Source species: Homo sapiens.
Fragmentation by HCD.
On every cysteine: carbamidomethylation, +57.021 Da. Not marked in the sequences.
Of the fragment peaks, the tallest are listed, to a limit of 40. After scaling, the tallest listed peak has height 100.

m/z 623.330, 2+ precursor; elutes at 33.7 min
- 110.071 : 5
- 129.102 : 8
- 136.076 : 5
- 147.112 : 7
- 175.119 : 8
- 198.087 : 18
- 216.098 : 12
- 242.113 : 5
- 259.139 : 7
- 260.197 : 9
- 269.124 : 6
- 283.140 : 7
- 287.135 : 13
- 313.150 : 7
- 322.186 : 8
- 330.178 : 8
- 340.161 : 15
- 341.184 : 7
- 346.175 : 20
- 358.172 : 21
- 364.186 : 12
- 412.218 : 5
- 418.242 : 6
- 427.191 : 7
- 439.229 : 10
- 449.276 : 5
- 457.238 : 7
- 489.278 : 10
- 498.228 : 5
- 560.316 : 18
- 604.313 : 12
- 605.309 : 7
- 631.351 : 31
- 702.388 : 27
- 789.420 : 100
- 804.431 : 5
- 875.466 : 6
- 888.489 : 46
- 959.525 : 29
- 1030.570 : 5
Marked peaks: 175.119 y1 +R | 418.242 y4 +AAT | 489.278 y5 +A | 560.316 y6 +A | 631.351 y7 +A | 702.388 y8 +A | 789.420 y9 +S | 888.489 y10 +V | 959.525 y11 +A | 1030.570 y12 +A | 216.098 b3 +GSA | 287.135 b4 +A | 358.172 b5 +A | 457.238 b6 +V | 259.139 y2-NH3 | 330.178 y3-NH3 | 198.087 b3-H2O | 269.124 b4-H2O | 340.161 b5-H2O | 439.229 b6-H2O
Candidates, best first: {"GSAAAVSAAAAAATR": "99%"}
Modified residues: none
Theoretical neutral mass: 1244.6473 Da
Intensity explained: 72%
Bonds covered: 10 of 14
Protein: Carnosine N-methyltransferase (CARNMT1, Q8N4J0)
Position in protein: 38-52
Species: Homo sapiens
Precursor neutral mass: 1244.645 Da
Order not fixed by the main ion series: G1-A3, A12-T14